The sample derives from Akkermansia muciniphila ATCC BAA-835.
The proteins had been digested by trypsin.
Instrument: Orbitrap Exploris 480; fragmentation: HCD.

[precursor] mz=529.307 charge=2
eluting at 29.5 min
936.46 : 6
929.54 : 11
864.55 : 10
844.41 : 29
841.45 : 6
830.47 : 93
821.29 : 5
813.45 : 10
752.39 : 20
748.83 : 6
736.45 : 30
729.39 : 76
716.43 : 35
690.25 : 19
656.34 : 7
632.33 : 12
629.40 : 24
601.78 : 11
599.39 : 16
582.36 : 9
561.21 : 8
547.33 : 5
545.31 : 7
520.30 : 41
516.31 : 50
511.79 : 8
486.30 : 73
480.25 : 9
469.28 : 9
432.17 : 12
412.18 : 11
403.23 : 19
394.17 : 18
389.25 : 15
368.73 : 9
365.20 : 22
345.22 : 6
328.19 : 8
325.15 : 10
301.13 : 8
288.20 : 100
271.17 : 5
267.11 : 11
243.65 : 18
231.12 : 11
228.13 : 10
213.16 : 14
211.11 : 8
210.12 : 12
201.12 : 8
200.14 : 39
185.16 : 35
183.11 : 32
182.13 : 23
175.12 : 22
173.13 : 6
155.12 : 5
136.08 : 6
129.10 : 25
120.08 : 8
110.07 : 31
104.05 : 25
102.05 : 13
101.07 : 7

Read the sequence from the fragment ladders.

Given a precursor m/z of 529.307 and a charge of 2+, the neutral mass equals 1056.599 Da.

Series: y; read from: C-terminus; start: water plus a proton (19.018):
y1 175.12: +156.10 = R
y2 288.20: +113.08 = L/I
y3 403.23: +115.03 = D
y4 516.31: +113.08 = L/I
y5 629.40: +113.09 = L/I
y6 716.43: +87.03 = S
y7 830.47: +114.04 = N
y8 929.54: +99.07 = V
Final y -> MH+: 128.07 = Q

QVNSILDLR matches; calculated mass 1056.593 Da. The mass differences alone cannot distinguish L from I.

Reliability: 0.99
Ion assignments: 175.12 y1, 288.20 y2, 403.23 y3, 516.31 y4, 629.40 y5, 716.43 y6, 830.47 y7, 929.54 y8, 228.13 b2, 271.17 y2-NH3, 813.45 y7-NH3, 210.12 b2-H2O, 211.11 b2-NH3, 325.15 b3-NH3, 412.18 b4-NH3, 752.39 b7-H2O, 101.07 a1, 200.14 a2, 520.30 prec-H2O^2, 173.13 int. SI-CO, 183.11 int. SI-H2O, 201.12 int. SI
Probably co-isolated: MYHEEMESLVKHIPTIR, 4+, precursor 529.02. Ions: 389.25 y3, 432.17 b3, 486.30 y4, 561.21 b4, 599.39 y5, 690.25 b5, 736.45 y6, 821.29 b6